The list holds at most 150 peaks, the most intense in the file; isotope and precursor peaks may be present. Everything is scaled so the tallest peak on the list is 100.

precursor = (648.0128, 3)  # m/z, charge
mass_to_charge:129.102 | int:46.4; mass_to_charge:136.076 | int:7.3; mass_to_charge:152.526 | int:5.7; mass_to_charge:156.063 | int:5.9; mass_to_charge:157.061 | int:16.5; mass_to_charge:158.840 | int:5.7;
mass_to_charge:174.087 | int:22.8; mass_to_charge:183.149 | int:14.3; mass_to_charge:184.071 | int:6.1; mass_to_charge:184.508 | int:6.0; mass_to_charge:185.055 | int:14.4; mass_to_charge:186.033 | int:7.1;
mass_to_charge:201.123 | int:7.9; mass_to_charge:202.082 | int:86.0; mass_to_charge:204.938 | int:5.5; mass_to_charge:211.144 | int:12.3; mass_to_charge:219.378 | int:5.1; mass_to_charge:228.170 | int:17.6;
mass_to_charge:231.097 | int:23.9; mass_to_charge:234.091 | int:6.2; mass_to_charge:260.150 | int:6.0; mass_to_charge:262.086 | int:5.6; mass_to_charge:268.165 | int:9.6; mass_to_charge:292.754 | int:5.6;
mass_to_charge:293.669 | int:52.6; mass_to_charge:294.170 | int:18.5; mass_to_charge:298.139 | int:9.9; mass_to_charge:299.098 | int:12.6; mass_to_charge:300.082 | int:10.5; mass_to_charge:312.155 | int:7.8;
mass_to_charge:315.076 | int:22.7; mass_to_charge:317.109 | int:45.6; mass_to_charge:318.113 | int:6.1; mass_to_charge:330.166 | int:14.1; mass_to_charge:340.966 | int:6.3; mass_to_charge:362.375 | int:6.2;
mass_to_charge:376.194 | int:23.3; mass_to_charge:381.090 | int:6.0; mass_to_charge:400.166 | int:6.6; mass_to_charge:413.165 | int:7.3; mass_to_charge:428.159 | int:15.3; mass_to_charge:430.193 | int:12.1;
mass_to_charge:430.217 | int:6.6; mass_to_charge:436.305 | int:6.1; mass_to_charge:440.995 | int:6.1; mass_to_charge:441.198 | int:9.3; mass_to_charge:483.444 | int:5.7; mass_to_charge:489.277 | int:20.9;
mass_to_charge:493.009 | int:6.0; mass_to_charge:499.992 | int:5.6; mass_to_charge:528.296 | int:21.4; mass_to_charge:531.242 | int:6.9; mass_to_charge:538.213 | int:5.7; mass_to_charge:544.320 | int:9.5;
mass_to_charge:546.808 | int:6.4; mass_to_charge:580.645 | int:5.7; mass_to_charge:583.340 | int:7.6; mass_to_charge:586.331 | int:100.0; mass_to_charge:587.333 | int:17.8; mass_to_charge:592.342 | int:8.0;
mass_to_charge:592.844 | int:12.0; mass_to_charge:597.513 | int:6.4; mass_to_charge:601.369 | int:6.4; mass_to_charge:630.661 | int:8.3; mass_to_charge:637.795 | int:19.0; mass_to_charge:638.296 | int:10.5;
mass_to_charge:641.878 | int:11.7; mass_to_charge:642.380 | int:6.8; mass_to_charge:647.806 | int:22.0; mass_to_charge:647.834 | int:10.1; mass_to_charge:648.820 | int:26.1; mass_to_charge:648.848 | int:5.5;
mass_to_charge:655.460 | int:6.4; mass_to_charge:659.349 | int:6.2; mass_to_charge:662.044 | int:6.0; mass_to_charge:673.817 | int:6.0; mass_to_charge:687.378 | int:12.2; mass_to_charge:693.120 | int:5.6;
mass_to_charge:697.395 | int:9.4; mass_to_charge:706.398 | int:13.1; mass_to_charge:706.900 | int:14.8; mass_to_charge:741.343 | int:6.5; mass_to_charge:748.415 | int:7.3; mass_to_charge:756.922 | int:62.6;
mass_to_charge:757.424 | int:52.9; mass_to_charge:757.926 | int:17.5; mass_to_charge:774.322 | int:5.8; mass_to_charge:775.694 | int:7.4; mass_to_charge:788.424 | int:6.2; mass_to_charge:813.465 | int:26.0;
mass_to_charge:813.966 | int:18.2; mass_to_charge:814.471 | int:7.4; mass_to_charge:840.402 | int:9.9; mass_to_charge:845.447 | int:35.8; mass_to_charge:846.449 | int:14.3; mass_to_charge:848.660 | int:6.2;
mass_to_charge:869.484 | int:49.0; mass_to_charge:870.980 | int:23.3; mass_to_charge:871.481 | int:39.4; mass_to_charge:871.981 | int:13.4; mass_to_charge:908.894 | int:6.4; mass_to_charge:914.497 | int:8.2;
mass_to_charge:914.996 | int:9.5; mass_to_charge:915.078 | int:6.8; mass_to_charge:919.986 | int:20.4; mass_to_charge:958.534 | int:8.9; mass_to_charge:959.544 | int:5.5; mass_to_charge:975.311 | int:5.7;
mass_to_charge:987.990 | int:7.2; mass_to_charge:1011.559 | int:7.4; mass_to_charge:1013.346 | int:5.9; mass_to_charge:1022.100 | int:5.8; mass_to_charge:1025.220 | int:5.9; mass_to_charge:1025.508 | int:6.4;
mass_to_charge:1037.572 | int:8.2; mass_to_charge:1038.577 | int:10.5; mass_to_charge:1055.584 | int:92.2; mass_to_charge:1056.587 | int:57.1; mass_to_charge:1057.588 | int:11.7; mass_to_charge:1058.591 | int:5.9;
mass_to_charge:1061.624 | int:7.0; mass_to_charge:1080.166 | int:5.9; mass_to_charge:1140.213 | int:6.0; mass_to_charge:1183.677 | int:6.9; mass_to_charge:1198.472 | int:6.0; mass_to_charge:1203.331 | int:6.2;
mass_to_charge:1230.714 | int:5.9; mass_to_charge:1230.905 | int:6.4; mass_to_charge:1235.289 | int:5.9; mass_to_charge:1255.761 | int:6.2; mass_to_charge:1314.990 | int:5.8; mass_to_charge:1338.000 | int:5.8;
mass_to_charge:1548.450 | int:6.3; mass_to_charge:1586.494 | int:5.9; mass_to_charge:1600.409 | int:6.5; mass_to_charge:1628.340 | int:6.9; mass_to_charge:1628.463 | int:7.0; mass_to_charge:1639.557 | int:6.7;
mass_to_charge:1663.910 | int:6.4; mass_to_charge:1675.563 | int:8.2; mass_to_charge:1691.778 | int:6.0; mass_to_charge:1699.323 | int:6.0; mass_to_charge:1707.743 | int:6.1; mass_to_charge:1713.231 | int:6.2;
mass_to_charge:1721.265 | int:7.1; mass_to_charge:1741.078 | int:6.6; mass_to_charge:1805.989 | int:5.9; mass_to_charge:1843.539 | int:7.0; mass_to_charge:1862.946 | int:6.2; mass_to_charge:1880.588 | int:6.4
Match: NSDITEVKPIGTTPLSGGR
Est. probability: 0.99
Calculated monoisotopic mass: 1941.0167 Da; Precursor error: -0.1 ppm; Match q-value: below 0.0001; Protein: Uncharacterized protein (CHLRE_13g603650v5, A0A2K3D191); Protein positions: 66-84; Precursor neutral mass: 1941.017 Da
Explained peaks:
| m/z | ion |
|---|---|
| 586.331 | y6 |
| 1055.584 | y11 |
| 202.082 | b2 |
| 756.922 | y15++ |
| 1056.587 | y11 isotope |
| 757.424 | y15++ isotope |
| 293.669 | y6++ |
| 317.109 | b3 |
| 871.481 | y17++ isotope |
| 845.447 | y9 |
| 813.465 | y16++ |
| 231.097 | internal TE |
| 376.194 | y4 |
| 870.980 | y17++ |
| 174.087 | a2 |
| 528.296 | y11++ |
| 489.277 | y5 |
| 294.170 | y6++ isotope |
| 813.966 | y16++ isotope |
| 587.333 | y6 isotope |
| 228.170 | internal VK |
| 757.926 | y15++ 2nd isotope |
| 706.900 | y14++ isotope |
| 185.055 | b2-NH3 |
| 846.449 | y9 isotope |
| 183.149 | internal PI-CO |
| 330.166 | internal DIT |
| 871.981 | y17++ 2nd isotope |
| 706.398 | y14++ |
| 299.098 | b3-H2O |
| 211.144 | internal PI |
| 687.378 | y7 |
| 430.193 | b4 |
| 1057.588 | y11 2nd isotope |
| 641.878 | y13++ |
| 300.082 | b3-NH3 |
| 1038.577 | y11-H2O isotope |
| 268.165 | internal PIG |
| 914.996 | y18++ isotope |
| 697.395 | y14-H2O++ |
| 958.534 | y10 |
| 914.497 | y18++ |
| 1037.572 | y11-H2O |
| 592.342 | y12++ |
| 201.123 | internal LS |
| 312.155 | internal DIT-H2O |
| 583.340 | y12-H2O++ |
| 814.471 | y16++ 2nd isotope |
| 748.415 | y15-NH3++ |
| 413.165 | b4-NH3 |
| 1183.677 | y12 |
| 531.242 | b5 |
| 642.380 | y13++ isotope |
| 741.343 | b7-H2O |
| 788.424 | y8 |
| 184.071 | b2-H2O |
| 318.113 | b3 isotope |
| 1058.591 | y11 3rd isotope |
| 959.544 | y10 isotope |

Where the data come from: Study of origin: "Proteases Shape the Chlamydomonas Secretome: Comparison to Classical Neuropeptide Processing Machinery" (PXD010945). In terms of species, the sample is from Chlamydomonas reinhardtii. Sample details: material: soluble secretome of mating gametes; extract: SDS-PAGE gel slice, tryptic digest. Digestion of the proteins employed trypsin. Acquired on Orbitrap Fusion.